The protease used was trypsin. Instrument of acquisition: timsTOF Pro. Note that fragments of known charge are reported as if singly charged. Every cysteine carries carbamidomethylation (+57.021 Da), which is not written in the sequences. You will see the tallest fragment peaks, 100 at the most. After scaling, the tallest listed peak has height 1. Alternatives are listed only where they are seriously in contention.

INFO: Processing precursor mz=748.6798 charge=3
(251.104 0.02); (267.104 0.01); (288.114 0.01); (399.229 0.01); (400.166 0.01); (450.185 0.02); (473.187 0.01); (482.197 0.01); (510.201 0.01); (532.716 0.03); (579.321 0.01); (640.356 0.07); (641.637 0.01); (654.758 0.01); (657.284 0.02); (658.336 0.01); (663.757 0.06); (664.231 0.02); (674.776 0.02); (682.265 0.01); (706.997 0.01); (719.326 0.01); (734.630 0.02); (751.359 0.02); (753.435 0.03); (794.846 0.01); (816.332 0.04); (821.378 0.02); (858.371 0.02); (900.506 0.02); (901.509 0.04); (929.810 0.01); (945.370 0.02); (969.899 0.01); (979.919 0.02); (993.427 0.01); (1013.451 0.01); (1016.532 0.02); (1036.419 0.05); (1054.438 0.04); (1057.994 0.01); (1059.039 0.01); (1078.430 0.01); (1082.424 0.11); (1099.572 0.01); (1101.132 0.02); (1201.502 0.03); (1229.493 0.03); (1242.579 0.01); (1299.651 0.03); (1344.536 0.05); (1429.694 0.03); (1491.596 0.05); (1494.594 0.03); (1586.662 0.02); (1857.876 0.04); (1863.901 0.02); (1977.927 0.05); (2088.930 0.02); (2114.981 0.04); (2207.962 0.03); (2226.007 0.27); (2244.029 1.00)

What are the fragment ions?
640.36 (y(5)), 753.44 (y(6)), 900.51 (y(7)), 1299.65 (y(10)), 1977.93 (y(15)), 2114.98 (y(16)), 1057.99 (y(16)(2+)), 267.10 (b(2)), 816.33 (b(6)), 945.37 (b(7)), 473.19 (b(7)(2+)), 1082.42 (b(8)), 1229.49 (b(9)), 1344.54 (b(10)), 1491.60 (b(11)), 532.72 (b(8)-H2O(2+)), 663.76 (b(10)-H2O(2+)), 1586.66 (b(12)-H2O), 858.37 (b(13)-NH3(2+)), 969.90 (b(15)-H2O(2+)), 1054.44 (a(8)), 1201.50 (a(9)), 2244.03 (p)

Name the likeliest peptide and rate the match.
EHDYRDEHFDFIQSHIR, 99%

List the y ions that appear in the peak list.
y5, y6, y7, y10, y15 and y16.

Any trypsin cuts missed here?
Missed cleavage count: 1; located after R5.